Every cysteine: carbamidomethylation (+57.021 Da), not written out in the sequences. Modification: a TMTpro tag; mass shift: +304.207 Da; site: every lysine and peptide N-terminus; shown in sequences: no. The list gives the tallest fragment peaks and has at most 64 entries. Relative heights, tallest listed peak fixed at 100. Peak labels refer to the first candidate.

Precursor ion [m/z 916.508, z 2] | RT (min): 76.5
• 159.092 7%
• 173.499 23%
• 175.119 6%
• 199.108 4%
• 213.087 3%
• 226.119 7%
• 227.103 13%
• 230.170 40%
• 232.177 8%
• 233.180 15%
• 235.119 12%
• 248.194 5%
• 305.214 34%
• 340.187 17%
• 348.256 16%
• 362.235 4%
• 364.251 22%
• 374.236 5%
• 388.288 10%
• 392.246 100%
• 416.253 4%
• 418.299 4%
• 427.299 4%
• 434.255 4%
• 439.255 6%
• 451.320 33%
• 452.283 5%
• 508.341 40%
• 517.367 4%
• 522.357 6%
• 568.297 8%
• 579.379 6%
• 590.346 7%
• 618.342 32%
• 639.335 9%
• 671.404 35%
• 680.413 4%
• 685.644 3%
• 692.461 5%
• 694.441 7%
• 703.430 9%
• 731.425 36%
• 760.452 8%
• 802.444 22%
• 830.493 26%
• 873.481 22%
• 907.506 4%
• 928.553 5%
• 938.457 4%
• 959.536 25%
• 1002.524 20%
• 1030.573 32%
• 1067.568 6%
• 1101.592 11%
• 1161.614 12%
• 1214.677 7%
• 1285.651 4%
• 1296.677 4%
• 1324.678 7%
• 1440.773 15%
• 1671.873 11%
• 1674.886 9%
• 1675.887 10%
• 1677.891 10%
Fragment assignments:
internal PE-CO: 199.108
internal PE: 227.103
intact tag: 305.214
internal PEL: 340.187
a1+: 364.251
b1+: 392.246
internal PELV: 439.255
y1+: 451.320
y2+: 508.341
internal PELVE: 568.297
a3+: 590.346
b3+: 618.342
internal PELVEA: 639.335
y3+: 671.404
a4+: 703.430
b4+: 731.425
y4+: 802.444
b5+: 830.493
y5+: 873.481
prec-H2O++: 907.506
b6+: 959.536
y6+: 1002.524
b7+: 1030.573
y7+: 1101.592
b8+: 1161.614
y8+: 1214.677
a9+: 1296.677
b9+: 1324.678
y10+: 1440.773
Suggested sequence: SPELVEAMYGK (confident)
Modified residues: only the fixed ones | Elemental formula: C70[13C]14H136N14[15N]4O24S | Intensity explained: 69% | Cleavages seen: 9 of 10 | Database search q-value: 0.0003 | From protein: Ataxin-10 (Atxn10, Q9ER24) | Residues: 227-237 | Precursor neutral mass: 1831.001 Da | Order not shown by the fragments: P2-E3

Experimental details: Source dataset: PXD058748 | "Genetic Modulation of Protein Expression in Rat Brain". This sample is of Rattus norvegicus origin. The sample: material: whole brain. Digestion protease: trypsin. Fragmentation by HCD; spectra measured on Orbitrap Fusion.